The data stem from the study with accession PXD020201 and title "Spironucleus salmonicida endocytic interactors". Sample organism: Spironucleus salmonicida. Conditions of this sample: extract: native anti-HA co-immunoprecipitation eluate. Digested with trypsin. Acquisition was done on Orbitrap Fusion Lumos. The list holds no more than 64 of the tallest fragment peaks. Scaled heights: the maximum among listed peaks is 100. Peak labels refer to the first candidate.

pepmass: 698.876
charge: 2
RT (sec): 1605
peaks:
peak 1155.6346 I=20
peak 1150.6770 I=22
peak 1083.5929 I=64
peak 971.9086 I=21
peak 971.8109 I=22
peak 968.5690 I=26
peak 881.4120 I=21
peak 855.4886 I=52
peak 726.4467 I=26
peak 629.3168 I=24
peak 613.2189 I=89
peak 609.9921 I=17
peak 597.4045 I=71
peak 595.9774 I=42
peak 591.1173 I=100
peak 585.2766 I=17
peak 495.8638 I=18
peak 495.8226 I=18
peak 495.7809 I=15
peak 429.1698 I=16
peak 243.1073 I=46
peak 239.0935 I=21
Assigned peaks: {"243.1073": "b3", "429.1698": "b5", "597.4045": "y5", "726.4467": "y6", "855.4886": "y7", "968.5690": "y8", "1083.5929": "y9"}
Call: GGQADLEEPVILR [99%]
Formula: C60H101N17O21
Explained intensity: 39%
Bonds covered: 6 of 12
Precursor neutral mass: 1395.737 Da